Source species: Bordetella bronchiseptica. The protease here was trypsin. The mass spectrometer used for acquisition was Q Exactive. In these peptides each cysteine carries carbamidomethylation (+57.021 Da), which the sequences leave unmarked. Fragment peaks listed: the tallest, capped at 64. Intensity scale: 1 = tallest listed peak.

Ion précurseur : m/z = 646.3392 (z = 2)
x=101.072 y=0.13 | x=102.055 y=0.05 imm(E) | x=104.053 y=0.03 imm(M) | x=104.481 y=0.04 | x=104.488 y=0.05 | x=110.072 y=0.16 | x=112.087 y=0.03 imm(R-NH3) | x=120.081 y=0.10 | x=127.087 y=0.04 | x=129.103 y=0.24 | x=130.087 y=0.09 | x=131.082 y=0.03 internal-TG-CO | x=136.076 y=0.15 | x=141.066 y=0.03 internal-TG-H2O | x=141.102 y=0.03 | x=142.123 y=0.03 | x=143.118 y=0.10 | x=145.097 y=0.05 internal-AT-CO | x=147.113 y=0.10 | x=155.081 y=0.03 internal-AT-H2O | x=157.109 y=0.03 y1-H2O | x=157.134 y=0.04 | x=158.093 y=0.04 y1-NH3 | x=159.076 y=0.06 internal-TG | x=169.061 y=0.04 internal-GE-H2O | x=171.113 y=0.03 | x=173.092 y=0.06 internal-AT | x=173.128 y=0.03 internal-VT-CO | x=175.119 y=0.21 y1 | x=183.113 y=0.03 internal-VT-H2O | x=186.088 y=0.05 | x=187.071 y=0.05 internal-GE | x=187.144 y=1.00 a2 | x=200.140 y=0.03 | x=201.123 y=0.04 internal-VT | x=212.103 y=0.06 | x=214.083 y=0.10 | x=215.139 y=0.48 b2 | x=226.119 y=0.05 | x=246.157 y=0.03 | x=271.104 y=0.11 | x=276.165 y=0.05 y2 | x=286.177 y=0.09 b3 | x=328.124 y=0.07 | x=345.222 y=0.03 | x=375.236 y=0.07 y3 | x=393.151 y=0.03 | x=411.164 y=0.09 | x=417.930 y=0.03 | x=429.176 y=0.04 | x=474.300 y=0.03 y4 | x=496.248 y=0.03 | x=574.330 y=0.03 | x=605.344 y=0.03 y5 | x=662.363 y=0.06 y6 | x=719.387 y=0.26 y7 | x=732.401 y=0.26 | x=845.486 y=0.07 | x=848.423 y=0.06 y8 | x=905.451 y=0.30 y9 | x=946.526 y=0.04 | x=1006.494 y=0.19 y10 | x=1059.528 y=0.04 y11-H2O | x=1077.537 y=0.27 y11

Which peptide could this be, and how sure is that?
TLATGEGGMVVTR
Match confidence: 99%